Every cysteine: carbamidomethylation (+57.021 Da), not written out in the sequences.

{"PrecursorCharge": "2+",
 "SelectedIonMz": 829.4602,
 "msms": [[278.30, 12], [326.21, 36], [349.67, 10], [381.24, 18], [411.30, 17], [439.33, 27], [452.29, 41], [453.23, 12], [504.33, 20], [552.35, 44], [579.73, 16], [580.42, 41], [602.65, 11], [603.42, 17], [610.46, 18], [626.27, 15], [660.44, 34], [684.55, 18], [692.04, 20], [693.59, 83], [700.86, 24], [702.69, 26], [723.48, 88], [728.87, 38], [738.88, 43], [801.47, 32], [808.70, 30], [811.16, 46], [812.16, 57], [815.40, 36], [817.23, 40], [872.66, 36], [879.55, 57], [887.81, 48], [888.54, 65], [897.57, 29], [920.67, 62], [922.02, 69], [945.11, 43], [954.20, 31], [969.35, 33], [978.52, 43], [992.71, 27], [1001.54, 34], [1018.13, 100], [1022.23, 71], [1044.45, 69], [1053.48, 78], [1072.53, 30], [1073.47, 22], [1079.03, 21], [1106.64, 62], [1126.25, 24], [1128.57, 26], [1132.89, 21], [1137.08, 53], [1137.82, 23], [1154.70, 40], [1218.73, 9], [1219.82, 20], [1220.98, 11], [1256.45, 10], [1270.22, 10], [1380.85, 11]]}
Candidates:
1. [Delta:H(2)C(2)]-ADLLLWFLRPEMK - high
Intensity explained: 22% | Bonds covered: 8 of 12 | Measured neutral mass: 1656.906 Da | Residues whose order the peaks leave open: A1-D2, F7-L8, P10-E11, M12-K13
Peak annotations: y11++ 723.48, y7 920.67, y8 1106.64, b5 552.35, b9 1154.70, b3 326.21, y5 660.44, b4 439.33, y9 1219.82, y4 504.33, y9++ 610.46, a4 411.30, y2 278.30, y9 isotope 1220.98, b11 1380.85

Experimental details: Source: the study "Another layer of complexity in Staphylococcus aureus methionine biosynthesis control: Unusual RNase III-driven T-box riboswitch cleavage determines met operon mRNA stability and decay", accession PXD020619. The analysed material came from Staphylococcus aureus subsp. aureus str. Newman. The sample: strain: Newman; material: cells; medium: chemically defined medium without methionine; treatment: methionine addition after methionine deprivation; dose: 10 mM methionine. Protease for the digest: trypsin. MS2 resolution: low (0.5 m/z tolerance).